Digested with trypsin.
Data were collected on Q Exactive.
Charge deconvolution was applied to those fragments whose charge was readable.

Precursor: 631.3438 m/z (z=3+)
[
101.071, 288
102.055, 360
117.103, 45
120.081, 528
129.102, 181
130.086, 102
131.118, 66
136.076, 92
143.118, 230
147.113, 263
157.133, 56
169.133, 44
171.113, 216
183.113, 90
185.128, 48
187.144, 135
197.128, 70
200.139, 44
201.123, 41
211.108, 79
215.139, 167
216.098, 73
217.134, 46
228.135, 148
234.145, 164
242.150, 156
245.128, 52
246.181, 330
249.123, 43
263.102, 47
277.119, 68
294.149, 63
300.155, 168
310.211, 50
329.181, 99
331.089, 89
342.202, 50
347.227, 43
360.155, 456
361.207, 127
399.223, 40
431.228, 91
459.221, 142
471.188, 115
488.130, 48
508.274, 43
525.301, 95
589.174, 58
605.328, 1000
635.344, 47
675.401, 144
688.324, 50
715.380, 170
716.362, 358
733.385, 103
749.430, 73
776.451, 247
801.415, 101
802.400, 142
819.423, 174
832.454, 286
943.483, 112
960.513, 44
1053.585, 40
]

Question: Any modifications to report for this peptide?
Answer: No reportable modification.

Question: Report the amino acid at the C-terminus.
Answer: K (lysine).

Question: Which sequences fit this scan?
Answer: LTLNTFELQVQPFDVK 99%

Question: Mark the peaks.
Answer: Imm-Q (101.071), Imm-E (102.055), Imm-F (120.081), y1-H2O (129.102), y1-NH3 (130.086), y1 (147.113), a2 (187.144), b2-H2O (197.128), int(LN-CO) (200.139), b2 (215.139), int(NT) (216.098), int(PF-CO) (217.134), int(LN) (228.135), int(LQ) (242.150), int(PF) (245.128), y2 (246.181), int(TF) (249.123), int(FD) (263.102), int(FE) (277.119), b3-H2O (310.211), int(TLN) (329.181), int(PFD) (360.155), y3 (361.207), int(PFDV) (459.221), y4 (508.274), b5-H2O (525.301), y5 (605.328), y6-H2O (715.380), y6-NH3 (716.362), y6 (733.385), b7-H2O (801.415), b7-NH3 (802.400), b7 (819.423), y7 (832.454), y8-NH3 (943.483), y8 (960.513)

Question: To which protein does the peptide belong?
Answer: Lysosomal-associated membrane protein 2 (lamp2, A0A2R8Q0I4), residues 288 to 303.

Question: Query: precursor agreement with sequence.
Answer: Calculated m/z 631.3436 implies an error of +0.2 ppm.

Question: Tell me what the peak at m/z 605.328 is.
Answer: m/z 605.328 represents y5, namely the last 5 residues (PFDVK), charge 1+.

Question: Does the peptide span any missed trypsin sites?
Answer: The peptide contains none.